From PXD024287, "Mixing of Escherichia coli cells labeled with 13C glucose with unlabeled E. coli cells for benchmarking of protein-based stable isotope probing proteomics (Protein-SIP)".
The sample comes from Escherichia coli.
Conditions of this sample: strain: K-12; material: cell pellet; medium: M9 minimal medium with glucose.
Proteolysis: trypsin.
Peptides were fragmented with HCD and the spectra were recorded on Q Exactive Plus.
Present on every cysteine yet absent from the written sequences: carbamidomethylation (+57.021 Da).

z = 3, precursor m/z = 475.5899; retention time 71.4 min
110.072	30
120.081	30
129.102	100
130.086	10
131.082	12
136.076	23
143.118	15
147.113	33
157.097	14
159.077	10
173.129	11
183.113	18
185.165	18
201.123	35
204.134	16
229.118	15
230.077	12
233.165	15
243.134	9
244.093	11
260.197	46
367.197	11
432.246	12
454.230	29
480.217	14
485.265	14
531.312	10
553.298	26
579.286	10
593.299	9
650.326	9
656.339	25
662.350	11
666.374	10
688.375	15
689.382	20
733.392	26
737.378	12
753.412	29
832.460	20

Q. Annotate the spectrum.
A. 147.113: y1 | 260.197: y2 | 432.246: y4 | 531.312: y5 | 662.350: y6 | 733.392: y7 | 367.197: y7 2+ | 832.460: y8 | 485.265: y9 2+ | 656.339: y12 2+ | 229.118: b2 | 593.299: b5 | 129.102: y1-H2O | 130.086: y1-NH3 | 201.123: a2 | 480.217: internal DNLH | 110.072: H immonium

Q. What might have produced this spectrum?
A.
* LDNLHVAMVGDLK - 99%

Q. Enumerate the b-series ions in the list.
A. b2 and b5.

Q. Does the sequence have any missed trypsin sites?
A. No site was missed.

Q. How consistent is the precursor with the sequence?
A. theoretical_mz=475.5904; error=-1.0 ppm.

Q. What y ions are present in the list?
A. y1, y2, y4, y5, y6, y7, y8, y9 and y12.